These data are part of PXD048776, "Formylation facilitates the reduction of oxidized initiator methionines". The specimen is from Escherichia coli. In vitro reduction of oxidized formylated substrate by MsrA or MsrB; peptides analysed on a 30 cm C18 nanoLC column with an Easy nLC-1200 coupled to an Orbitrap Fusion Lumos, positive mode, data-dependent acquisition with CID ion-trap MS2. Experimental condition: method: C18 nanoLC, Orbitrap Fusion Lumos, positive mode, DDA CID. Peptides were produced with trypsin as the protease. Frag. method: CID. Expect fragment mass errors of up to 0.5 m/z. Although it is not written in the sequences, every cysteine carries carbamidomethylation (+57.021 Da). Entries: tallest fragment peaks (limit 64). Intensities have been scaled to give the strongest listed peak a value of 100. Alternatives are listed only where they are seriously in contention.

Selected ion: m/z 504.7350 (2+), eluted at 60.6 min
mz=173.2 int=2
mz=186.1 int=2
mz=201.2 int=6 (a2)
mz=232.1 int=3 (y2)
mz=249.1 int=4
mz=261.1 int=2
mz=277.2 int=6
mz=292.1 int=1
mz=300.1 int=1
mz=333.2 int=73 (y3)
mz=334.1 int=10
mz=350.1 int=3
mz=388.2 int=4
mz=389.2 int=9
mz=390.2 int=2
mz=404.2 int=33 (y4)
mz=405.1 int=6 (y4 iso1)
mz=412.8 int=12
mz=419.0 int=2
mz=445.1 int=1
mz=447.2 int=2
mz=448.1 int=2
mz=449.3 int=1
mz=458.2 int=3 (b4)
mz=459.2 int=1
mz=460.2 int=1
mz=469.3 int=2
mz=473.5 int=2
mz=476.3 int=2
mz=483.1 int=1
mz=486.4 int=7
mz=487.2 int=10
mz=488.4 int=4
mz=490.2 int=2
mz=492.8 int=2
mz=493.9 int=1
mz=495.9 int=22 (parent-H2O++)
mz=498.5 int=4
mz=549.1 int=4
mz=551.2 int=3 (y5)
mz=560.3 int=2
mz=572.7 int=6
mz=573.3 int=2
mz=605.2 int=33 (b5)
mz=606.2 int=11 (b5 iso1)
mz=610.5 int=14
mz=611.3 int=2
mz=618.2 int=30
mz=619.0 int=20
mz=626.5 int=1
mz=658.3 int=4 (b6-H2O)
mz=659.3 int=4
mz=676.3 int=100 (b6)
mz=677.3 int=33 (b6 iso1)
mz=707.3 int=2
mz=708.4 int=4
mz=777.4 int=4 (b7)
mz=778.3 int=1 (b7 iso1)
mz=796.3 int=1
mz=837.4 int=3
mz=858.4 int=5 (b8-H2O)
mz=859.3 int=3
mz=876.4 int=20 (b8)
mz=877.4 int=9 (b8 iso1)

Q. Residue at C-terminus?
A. Asparagine, written N.

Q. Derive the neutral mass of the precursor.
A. Applying (m/z − 1.00728) × 2 yields 1007.455 Da.

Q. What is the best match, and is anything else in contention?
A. DLNDFATVN, probability 99%

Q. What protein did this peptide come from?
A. 2-iminobutanoate/2-iminopropanoate deaminase (ridA, P0AF93), residues 80 to 88.